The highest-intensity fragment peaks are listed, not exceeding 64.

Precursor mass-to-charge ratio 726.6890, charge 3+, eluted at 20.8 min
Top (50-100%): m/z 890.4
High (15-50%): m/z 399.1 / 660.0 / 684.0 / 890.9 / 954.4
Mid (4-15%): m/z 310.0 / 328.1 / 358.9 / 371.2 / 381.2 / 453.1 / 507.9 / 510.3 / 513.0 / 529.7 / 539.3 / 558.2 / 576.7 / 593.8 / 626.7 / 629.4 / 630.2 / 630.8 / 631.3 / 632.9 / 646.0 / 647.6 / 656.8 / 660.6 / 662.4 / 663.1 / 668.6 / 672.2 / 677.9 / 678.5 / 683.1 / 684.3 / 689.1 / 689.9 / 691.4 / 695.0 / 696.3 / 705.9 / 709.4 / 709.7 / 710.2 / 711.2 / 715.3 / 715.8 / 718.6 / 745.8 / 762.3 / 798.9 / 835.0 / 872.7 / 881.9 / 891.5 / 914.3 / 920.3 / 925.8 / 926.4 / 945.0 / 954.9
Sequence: GAAAGAPSGSGAHGVSGVVGGGSAPDK (probable)
Molecular formula: C89H144N30O34
Monoisotopic mass: 2177.0461 Da
Intensity explained: 31%
Source protein: BTB/POZ domain-containing protein KCTD8 (Kctd8, Q50H33)
Peak annotations:
890.4	y21++
954.4	y23++
399.1	b6+
660.6	y24+++
696.3	b18++
925.8	y22++
709.4	b10-H2O+
798.9	y19++
662.4	y15++
328.1	b5+

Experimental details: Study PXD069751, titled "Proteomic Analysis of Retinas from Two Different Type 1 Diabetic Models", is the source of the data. Sampled organism(s): Mus musculus. The sample: material: retina. Digestion protease: trypsin. Spectra were acquired by CID fragmentation; the instrument was Orbitrap Eclipse. Fragment tolerance: 0.5 m/z.